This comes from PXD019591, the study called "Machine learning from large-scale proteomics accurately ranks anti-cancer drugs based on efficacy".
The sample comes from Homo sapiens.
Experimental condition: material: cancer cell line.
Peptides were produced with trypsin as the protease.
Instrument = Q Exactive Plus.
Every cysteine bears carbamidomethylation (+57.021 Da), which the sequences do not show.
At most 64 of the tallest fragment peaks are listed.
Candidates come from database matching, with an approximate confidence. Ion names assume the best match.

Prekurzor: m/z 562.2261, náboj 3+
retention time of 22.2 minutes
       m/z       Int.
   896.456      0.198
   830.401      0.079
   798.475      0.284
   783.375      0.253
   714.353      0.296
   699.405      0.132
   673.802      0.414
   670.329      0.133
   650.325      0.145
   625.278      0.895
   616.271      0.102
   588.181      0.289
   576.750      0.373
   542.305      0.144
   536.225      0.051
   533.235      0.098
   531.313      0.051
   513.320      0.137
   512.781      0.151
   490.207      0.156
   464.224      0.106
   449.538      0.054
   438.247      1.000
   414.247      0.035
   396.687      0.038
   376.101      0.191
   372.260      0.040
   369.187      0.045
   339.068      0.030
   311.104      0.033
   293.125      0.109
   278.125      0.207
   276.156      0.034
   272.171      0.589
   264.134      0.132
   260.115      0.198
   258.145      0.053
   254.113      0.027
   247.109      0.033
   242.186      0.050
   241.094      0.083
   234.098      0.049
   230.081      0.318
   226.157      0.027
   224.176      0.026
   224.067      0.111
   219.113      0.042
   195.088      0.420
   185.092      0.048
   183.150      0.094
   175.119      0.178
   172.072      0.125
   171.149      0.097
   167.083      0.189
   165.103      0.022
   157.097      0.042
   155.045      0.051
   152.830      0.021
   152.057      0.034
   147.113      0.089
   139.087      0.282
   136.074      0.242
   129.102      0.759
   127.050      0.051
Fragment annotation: y11++ (625.278) | y1-H2O (129.102) | y12++ (673.802) | y10++ (576.750) | b2 (172.072) | y11-H2O++ (616.271) | y9++ (533.235) | y1 (147.113) | b3-H3PO4 (241.094) | y12+++ (449.538) | y2-H2O (258.145) | b2-NH3 (155.045) | y6++ (396.687) | y2 (276.156) | b3 (339.068)
Top candidate: GNS(ph)PPSSGEACREEK (confident, 99%)
PTMs: phosphorylation on S3 | Formula: C62H102N21O30PS | Error: +0.3 ppm | Intensity explained: 30% | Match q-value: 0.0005 | Measured neutral mass: 1683.656 Da | Residues the ladder does not order: G1-N2, S7-E9, A10-E13